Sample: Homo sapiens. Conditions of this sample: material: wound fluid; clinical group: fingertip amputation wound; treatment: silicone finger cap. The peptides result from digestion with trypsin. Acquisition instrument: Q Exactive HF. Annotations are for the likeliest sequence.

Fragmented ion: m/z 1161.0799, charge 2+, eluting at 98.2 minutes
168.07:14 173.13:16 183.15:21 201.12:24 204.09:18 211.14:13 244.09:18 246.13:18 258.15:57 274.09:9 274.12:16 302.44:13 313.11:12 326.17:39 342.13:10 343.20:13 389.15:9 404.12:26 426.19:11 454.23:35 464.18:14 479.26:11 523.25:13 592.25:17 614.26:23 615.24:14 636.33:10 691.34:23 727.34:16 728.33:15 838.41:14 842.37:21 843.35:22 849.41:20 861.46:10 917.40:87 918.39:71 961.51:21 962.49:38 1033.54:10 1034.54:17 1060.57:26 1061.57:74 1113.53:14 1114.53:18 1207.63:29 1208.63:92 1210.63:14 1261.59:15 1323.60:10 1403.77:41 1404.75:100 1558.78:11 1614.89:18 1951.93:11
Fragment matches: 464.18 is y4 | 917.40 is y8 | 1113.53 is y10 | 201.12 is b2 | 258.15 is b3 | 849.41 is b8 | 962.49 is b9 | 1061.57 is b10 | 1208.63 is b11 | 1404.75 is b13 | 1614.89 is b15 | 173.13 is a2 | 183.15 is internal LP-CO | 211.14 is internal LP | 244.09 is internal DQ | 246.13 is internal C[+57.0215]I-CO | 274.12 is internal C[+57.0215]I | 326.17 is internal PID | 342.13 is internal PEN[+0.9840] | 389.15 is internal C[+57.0215]ID | 404.12 is internal DQC[+57.0215] | 454.23 is internal PIDQ | 614.26 is internal PIDQC[+57.0215] | 691.34 is internal PEN[+0.9840]HIV | 727.34 is internal PIDQC[+57.0215]I | 1114.53 is y10 iso1
Putative peptide: SLGLPEN[+0.9840]HIVFPVPIDQC[+57.0215]IDG
Conf.: 85%
Modifications: deamidation on N7 and carbamidomethylation on C18
Elemental formula: C104H161N25O33S
Theoretical neutral mass: 2320.1409 Da
Precursor mass error: +1.9 ppm
Explained intensity: 62%
Bonds covered: 9 of 20
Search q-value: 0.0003
Species: Homo sapiens
Observed mass: 2320.145 Da